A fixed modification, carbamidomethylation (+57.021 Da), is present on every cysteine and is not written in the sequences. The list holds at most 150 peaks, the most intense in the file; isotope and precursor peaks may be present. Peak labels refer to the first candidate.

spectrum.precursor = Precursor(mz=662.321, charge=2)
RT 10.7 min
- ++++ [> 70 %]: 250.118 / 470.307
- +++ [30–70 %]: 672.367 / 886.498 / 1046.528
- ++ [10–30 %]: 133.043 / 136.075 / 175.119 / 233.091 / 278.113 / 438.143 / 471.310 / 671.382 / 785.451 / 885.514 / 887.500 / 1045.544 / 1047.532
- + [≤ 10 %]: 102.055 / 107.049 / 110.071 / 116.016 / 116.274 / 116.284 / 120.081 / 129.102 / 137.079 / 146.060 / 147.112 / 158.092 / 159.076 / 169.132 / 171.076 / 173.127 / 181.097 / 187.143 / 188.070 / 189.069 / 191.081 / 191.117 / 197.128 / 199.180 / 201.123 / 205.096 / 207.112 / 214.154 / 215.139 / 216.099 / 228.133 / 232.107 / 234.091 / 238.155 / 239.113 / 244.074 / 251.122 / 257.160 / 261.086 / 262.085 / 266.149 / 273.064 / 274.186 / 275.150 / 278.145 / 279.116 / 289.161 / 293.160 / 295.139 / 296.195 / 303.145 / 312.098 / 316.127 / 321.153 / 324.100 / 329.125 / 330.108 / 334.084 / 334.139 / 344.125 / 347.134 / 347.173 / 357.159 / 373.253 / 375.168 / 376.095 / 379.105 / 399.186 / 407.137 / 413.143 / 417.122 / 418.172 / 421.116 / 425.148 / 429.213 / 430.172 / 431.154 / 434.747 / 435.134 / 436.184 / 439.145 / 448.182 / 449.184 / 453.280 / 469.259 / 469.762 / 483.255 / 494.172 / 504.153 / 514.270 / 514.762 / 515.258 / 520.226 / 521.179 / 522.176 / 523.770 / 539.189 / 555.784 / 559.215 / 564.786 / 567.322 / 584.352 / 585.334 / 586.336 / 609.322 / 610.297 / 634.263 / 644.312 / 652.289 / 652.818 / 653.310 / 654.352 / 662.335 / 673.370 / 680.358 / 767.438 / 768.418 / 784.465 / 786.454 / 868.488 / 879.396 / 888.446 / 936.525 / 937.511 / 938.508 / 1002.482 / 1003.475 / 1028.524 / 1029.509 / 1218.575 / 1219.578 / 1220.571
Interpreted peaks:
ion	m/z
Imm-C(cam)	133.04
Imm-Y	136.08
Imm-Y M+1	137.08
y1-NH3	158.09
internal-PV-CO	169.13
internal-IS-CO	173.13
y1	175.12
internal-TI-CO	187.14
internal-PV	197.13
internal-IS	201.12
internal-TI	215.14
internal-CT-CO	234.09
internal-CT-H2O	244.07
a2	250.12
a2 M+1	251.12
y2-NH3	257.16
b2-NH3	261.09
internal-CT	262.09
y2	274.19
b2	278.11
b2 M+1	279.12
internal-PVV	296.20
internal-YC	324.10
internal-CTI-H2O	357.16
y3	373.25
internal-CTI	375.17
internal-SN(deam)PV	399.19
internal-YCT-H2O	407.14
b3-NH3	421.12
internal-YCT	425.15
y8-H2O²⁺	434.75
b3	438.14
b3 M+1	439.15
y4-NH3	453.28
y4	470.31
y4 M+1	471.31
y9-H2O²⁺	514.76
b4-H2O	521.18
y9²⁺	523.77
b4	539.19
y5	585.33
y5 M+1	586.34
b5-H2O	634.26
prec-H2O²⁺	653.31
y6-H2O	654.35
y6	672.37
y6 M+1	673.37
y7-H2O	767.44
y7-NH3	768.42
y7	785.45
y7 M+1	786.45
y8-H2O	868.49
y8	886.50
y8 M+1	887.50
y9-H2O	1028.52
y9-NH3	1029.51
y9	1046.53
y9 M+1	1047.53
Candidates, best first:
- NYCTISN(deam)PVVR | high
Monoisotopic mass: 1322.6289 Da | Explained intensity: 72% | Backbone bonds with an ion: 9 of 10 | Source protein: Major vault protein alpha (mvpA, P34118) | Protein's organism: Dictyostelium discoideum | Observed mass: 1322.627 Da | Residues whose order the peaks leave open: N1-Y2

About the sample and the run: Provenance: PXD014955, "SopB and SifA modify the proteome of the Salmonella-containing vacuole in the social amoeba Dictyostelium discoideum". Species listed for the study: Dictyostelium discoideum and Salmonella enterica subsp. enterica serovar Typhimurium str. 14028S. The study asks how the Salmonella Typhimurium effectors SopB and SifA remodel the Salmonella-containing vacuole in the amoeba Dictyostelium discoideum. Fractions enriched in the vacuoles were isolated from amoebae infected with wild-type, sopB or sifA bacteria and analysed by gel-fractionated shotgun proteomics. Proteins were subjected to digestion with trypsin. Acquisition details: instrument Q Exactive, fragmentation HCD.